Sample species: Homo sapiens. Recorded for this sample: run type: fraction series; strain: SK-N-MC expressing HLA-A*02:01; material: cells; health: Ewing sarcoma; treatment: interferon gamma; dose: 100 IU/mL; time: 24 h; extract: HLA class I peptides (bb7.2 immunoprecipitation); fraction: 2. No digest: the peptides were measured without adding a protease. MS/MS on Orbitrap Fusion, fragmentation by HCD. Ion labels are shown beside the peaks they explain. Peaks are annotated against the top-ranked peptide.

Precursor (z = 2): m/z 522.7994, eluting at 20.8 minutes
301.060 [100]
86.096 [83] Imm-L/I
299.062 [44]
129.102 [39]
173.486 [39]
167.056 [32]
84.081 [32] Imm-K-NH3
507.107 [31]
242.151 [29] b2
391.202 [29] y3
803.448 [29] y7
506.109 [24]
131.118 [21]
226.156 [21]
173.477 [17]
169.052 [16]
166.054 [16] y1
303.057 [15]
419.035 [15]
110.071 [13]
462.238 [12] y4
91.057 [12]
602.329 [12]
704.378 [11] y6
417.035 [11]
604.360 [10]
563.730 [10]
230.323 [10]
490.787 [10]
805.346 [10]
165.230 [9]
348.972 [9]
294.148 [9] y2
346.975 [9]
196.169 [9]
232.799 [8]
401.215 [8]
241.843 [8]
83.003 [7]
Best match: IQVNKAPKM(ox) - 99%
Theoretical neutral mass: 1043.5798 Da
Precursor mass error: +4.3 ppm
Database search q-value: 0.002
Source protein: Large ribosomal subunit protein uL22 (RPL17, P18621)